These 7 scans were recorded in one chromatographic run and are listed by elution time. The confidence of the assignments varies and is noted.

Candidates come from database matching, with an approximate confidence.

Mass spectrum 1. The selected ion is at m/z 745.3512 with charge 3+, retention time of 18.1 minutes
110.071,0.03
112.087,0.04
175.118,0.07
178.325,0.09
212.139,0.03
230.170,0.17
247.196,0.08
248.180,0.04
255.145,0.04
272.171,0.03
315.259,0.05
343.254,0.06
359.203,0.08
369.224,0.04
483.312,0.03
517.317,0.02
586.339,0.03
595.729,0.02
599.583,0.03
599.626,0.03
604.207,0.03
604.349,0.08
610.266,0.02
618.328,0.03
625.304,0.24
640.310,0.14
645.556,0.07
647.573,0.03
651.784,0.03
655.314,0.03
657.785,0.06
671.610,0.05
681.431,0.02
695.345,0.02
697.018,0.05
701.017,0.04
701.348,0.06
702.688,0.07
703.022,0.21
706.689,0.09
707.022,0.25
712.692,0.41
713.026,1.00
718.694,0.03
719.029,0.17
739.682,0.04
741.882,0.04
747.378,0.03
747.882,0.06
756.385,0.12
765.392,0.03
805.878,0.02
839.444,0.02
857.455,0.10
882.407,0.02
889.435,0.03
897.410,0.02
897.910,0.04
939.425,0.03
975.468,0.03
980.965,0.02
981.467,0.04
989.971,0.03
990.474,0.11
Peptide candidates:
1. (+229.16)-ISSSPSS(+79.97)PSRAQDHESPR, fairly confident
2. (+229.16)-ISSSPS(+79.97)SPSRAQDHESPR, doubtful
The site of the modification is ambiguous.
PTMs: a TMT 6/10/11-plex tag on the N-terminus and phosphorylation on S7; Precursor error: -0.4 ppm; Cleavage: one end was not made by the enzyme
Fragment annotation, assuming the first:
H immonium 110.07
R-NH3 immonium 112.09
y1 175.12
tag ion 230.17
y2-NH3 255.15
y2 272.17
a1 315.26
b1 343.25
y3 359.20
b3 517.32
b4-H2O 586.34
b4 604.35
y5 625.30
y11^2 640.31
internal-PSRAQD 655.31
p-H3PO4^3 712.69
p-H3PO4^3+i 713.03
p-NH3^3 739.68
b13-H3PO4^2 756.39
b7-H3PO4 857.46
b15-H3PO4^2 889.44
y17-H3PO4^2 897.41
y17-H3PO4^2+i 897.91
y8 939.43

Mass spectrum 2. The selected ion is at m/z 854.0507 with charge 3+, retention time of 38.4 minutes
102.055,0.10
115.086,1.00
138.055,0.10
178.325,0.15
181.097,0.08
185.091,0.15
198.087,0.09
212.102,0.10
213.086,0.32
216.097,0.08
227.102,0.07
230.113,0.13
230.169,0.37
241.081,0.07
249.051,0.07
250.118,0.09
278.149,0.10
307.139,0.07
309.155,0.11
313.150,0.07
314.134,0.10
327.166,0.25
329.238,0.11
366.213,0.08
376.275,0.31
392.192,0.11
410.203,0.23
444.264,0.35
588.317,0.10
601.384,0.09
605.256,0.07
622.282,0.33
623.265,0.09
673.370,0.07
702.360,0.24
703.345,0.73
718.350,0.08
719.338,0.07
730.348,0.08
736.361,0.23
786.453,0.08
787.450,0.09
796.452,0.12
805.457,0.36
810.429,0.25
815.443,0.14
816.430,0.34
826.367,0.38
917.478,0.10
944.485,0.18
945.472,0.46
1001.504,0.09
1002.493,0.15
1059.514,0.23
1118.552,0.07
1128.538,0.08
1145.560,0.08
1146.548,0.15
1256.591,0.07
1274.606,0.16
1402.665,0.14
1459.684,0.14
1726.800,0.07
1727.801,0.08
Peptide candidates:
1. (+229.16)-VDGSNLEGGSQQGPST(+79.97)PPNTPDP, tentative
2. (+229.16)-VDGSNLEGGSQQGPSTPPNT(+79.97)PDP, doubtful
3. (+229.16)-VDGSNLEGGSQQGPS(+79.97)TPPNTPDP, doubtful
The site of the modification is ambiguous.
Fragment annotation, assuming the first:
E immonium 102.06
y2-H2O 213.09
tag ion 230.17
internal-PPN 309.16
internal-PNT 313.15
internal-TPD 314.13
b1 329.24
internal-PPNT 410.20
b2 444.26
b4 588.32
y6-H2O 622.28
y6-NH3 623.27
b5 702.36
y7-H2O 719.34
a6 787.45
b6 815.44
b7 944.49
b8 1001.50
b10-NH3 1128.54
b10 1145.56
b11-NH3 1256.59

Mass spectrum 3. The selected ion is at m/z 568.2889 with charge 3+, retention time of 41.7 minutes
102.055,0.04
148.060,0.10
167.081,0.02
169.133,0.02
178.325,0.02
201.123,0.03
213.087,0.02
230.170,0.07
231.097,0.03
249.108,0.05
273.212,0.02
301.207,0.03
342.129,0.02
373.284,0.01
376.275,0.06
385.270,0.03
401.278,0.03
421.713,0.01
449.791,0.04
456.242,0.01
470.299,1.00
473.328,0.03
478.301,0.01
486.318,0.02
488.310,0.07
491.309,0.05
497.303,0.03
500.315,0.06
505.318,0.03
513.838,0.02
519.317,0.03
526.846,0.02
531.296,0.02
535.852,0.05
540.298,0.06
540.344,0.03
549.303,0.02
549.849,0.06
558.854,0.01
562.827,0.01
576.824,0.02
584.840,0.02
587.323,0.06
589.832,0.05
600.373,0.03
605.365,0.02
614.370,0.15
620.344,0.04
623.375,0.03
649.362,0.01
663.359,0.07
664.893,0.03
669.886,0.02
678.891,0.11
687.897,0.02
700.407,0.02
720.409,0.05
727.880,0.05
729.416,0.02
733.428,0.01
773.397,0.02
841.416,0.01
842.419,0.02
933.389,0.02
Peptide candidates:
1. (+229.16)-K(+229.16)LS(+79.97)ETVEETE, confident
PTMs: a TMT 6/10/11-plex tag on the N-terminus, a TMT 6/10/11-plex tag on K1 and phosphorylation on S3; Precursor error: -1.8 ppm; Cleavage: one end was not made by the enzyme
Fragment annotation:
E immonium 102.06
y1 148.06
tag ion 230.17
y2-H2O 231.10
y2 249.11
b3-H3PO4^2 385.27
b4-H3PO4^2 449.79
b5-H3PO4^2 500.32
b5-H2O^2 540.30
b5^2 549.30
b6-H3PO4^2 549.85
b6-H2O^2 589.83
b7-H3PO4^2 614.37
b7^2 663.36
b8-H3PO4^2 678.89
b8^2 727.88
b9-H3PO4^2 729.42

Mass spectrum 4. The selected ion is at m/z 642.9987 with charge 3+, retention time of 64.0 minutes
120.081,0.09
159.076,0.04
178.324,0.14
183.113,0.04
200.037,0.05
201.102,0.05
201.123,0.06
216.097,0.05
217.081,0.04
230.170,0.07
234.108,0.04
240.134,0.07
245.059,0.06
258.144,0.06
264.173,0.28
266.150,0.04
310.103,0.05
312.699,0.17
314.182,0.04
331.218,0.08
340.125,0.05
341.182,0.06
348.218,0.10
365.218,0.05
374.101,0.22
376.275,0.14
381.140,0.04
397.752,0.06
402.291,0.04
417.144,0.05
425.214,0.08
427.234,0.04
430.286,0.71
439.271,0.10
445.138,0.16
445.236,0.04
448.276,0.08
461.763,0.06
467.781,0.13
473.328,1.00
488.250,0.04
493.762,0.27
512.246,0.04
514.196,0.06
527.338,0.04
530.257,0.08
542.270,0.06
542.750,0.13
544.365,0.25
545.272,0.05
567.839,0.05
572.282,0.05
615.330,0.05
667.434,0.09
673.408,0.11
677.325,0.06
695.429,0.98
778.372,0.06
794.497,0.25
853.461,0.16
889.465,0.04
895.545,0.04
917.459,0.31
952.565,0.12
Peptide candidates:
1. (+229.16)-TVPPAVTGVTFLS(+79.97)GGQS, tentative
2. (+229.16)-TVPPAVTGVT(+79.97)FLSGGQS, doubtful
The site of the modification is ambiguous.
Fragment annotation, assuming the first:
F immonium 120.08
y2-H2O 216.10
y2-NH3 217.08
tag ion 230.17
y2 234.11
internal-VTG-H2O 240.13
internal-VTG 258.14
internal-PPA 266.15
b1 331.22
internal-VPPA 365.22
a2 402.29
b2 430.29
b3 527.34
y6-H3PO4 530.26
a5 667.43
y7-H3PO4 677.33
b5 695.43
y8-H3PO4 778.37
b6 794.50
b7 895.55
b8 952.57

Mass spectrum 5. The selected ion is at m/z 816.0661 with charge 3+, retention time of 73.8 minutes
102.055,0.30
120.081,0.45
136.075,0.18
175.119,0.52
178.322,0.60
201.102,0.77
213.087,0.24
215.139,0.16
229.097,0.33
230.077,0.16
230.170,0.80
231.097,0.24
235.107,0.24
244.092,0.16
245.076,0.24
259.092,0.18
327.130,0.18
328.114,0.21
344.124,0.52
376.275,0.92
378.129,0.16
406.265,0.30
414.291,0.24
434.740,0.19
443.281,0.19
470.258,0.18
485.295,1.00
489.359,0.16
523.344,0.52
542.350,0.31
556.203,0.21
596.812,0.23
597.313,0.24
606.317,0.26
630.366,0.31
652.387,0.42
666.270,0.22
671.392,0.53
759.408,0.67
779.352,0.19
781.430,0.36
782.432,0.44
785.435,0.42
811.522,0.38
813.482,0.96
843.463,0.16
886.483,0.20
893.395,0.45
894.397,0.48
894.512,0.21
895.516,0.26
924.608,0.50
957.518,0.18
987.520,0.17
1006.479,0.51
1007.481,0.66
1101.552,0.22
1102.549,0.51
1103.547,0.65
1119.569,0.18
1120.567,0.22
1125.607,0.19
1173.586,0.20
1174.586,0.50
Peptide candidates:
1. (+229.16)-VNVENTATS(+79.97)TILNINEC(+45.99)VR isolated at M+1, tentative
2. (+229.16)-VNVENTAT(+79.97)STILNINEC(+45.99)VR isolated at M+1, doubtful
3. (+229.16)-VNVENTATST(+79.97)ILNINEC(+45.99)VR isolated at M+1, doubtful
4. (+229.16)-VNVENT(+79.97)ATSTILNINEC(+45.99)VR isolated at M+1, doubtful
The site of the modification is ambiguous.
Fragment annotation, assuming the first:
E immonium 102.06
y1 175.12
tag ion 230.17
b2 443.28
b3 542.35
y5 666.27
b4 671.39
y6 779.35
b5 785.44
b6 886.48
y7 893.40
y7+i 894.40
b7 957.52
y8 1006.48
y8+i 1007.48
y9-H2O 1101.55
y9-H2O+i 1102.55
y9-H2O+2i 1103.55
y9 1119.57
y9+i 1120.57

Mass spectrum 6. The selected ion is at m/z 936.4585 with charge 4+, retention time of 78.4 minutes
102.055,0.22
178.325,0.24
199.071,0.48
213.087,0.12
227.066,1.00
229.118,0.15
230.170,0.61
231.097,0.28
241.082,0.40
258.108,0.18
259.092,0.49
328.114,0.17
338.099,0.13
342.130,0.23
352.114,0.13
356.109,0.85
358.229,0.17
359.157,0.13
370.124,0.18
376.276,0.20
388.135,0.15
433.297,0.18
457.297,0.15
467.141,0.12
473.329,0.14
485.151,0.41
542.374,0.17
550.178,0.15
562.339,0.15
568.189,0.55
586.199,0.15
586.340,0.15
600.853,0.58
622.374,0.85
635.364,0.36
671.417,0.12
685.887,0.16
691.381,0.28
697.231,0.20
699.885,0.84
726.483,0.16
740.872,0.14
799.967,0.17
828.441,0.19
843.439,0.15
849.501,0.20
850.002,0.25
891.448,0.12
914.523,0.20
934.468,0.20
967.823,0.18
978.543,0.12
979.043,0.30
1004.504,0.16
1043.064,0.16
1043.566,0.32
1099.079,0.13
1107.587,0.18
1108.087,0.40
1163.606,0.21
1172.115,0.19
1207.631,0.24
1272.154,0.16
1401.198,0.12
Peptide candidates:
1. (+229.16)-QVEQEK(+229.16)C(+45.99)ELQAALEEAEAS(+79.97)LEHEEGK(+229.16) isolated at M+2, tentative
2. (+229.16)-QVEQEK(+229.16)C(+45.99)EIQAALEEAEAS(+79.97)LEHEEGK(+229.16) isolated at M+2, tentative
Mass alone cannot separate the I and L versions.
Fragment annotation, assuming the first:
E immonium 102.06
tag ion 230.17
b1 358.23
y1 376.28
y2 433.30
b2 457.30
y3 562.34
b3 586.34
b6^2 600.85
y4 691.38
y5 828.44
b5 843.44
y14-H3PO4^2 891.45

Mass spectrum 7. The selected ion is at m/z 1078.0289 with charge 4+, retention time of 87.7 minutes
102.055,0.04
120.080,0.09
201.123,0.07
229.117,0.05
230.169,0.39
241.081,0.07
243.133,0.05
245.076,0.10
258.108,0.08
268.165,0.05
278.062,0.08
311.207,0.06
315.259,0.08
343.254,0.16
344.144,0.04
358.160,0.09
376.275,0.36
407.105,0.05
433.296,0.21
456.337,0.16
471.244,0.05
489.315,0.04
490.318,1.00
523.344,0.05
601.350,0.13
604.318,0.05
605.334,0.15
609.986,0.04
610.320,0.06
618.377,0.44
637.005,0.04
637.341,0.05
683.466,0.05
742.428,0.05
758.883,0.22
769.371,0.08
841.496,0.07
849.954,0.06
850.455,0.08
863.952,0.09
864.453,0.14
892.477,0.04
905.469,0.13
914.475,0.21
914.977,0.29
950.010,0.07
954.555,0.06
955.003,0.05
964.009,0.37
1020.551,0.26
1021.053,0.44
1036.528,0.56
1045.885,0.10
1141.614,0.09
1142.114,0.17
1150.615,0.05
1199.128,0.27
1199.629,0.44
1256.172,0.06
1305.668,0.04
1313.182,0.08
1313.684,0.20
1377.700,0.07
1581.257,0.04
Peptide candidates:
1. (+229.16)-ILC(+45.99)PGGEGFRPNPITVILEDIDEC(+45.99)QELPGLC(+45.99)QGGK(+229.16) isolated at M+2, leaning
2. (+229.16)-ILC(+45.99)PGGEGFRPNPITVILEDIDEC(+45.99)Q(+0.98)ELPGLC(+45.99)QGGK(+229.16) isolated at M+1, doubtful
The 1 Da shift has two readings: isotope or deamidation.
Fragment annotation, assuming the first:
E immonium 102.06
F immonium 120.08
internal-TV 201.12
internal-DI 229.12
tag ion 230.17
internal-LE 243.13
internal-ED 245.08
internal-QE 258.11
internal-LPG 268.17
internal-C(+45.99)Q 278.06
a1 315.26
b1 343.25
internal-DID 344.14
internal-LED 358.16
y1 376.28
internal-EC(+45.99)Q 407.11
y2 433.30
b2 456.34
internal-ILED 471.24
y3 490.32
y4-NH3 601.35
b3 605.33
y4 618.38
b12^2 758.88
b14^2 863.95
b14^2+i 864.45
b15-H2O^2 905.47
b15^2 914.48
b15^2+i 914.98
b16-H2O^2 955.00
b16^2 964.01
b17^2 1020.55
b17^2+i 1021.05
b19^2 1141.61
b19^2+i 1142.11
b20^2 1199.13
b20^2+i 1199.63
b10 1305.67
b22^2 1313.18
b22^2+i 1313.68
b23^2 1377.70

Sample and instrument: The sample derives from Mus musculus. The proteins had been digested by trypsin. Acquisition was done on Orbitrap Fusion Lumos.